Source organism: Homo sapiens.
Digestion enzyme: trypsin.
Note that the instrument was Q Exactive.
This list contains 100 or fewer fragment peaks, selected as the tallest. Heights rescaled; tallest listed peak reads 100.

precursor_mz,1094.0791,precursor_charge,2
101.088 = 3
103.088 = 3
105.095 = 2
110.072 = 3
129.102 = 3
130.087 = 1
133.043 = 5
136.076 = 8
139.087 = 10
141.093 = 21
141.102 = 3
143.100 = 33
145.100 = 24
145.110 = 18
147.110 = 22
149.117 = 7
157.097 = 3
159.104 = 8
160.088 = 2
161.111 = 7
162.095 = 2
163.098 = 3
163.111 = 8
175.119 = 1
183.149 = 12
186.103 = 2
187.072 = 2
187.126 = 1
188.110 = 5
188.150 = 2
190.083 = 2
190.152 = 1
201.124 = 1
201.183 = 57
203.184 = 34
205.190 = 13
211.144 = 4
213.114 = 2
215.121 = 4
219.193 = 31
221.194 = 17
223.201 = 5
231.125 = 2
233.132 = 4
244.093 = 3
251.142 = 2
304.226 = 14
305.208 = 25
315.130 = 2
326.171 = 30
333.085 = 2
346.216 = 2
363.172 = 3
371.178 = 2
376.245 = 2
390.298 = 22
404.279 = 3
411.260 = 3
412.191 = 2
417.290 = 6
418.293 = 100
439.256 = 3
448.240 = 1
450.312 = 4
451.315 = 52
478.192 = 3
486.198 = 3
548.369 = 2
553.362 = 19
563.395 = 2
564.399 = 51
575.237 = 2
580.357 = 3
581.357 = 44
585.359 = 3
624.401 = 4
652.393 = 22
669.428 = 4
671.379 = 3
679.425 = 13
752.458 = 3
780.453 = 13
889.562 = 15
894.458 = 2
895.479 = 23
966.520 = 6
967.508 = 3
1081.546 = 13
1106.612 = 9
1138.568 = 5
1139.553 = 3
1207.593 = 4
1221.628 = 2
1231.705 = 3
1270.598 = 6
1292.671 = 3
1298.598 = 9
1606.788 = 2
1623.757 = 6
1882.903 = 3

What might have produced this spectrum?
[iTRAQ8plex]-LYAQDADGC[Carbamidomethyl]PIDIK[iTRAQ8plex]
Estimated confidence: 99%

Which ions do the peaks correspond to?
{"b1": 418.293, "y1": 451.315, "y2": 564.399, "b2": 581.357, "internal PID": 326.171, "tag ion": 305.208, "b5": 895.479, "b3": 652.393, "a1": 390.298, "a2": 553.362, "y5": 889.562, "y3": 679.425, "b4": 780.453, "b7": 1081.546, "internal PI-CO": 183.149, "b9": 1298.598, "y7": 1106.612, "imm. Y": 136.076, "b12": 1623.757, "b6": 966.520, "a9": 1270.598, "imm. C(cam)": 133.043, "b8": 1138.568, "internal PI": 211.144, "a3": 624.401, "internal C[Carbamidomethyl]PID": 486.198, "internal PIDI": 439.256, "a4": 752.458, "internal YAQD": 478.192, "internal QD": 244.093, "y9": 1292.671, "internal AQD": 315.130, "y8": 1221.628, "internal DGC[Carbamidomethyl]": 333.085, "internal DA": 187.072, "y12": 1606.788}

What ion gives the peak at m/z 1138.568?
At m/z 1138.568 the ion is b8, which denotes the first 8 residues (LYAQDADG), charge 1+.

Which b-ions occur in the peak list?
b1, b2, b3, b4, b5, b6, b7, b8, b9 and b12.

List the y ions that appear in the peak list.
y1, y2, y3, y5, y7, y8, y9 and y12.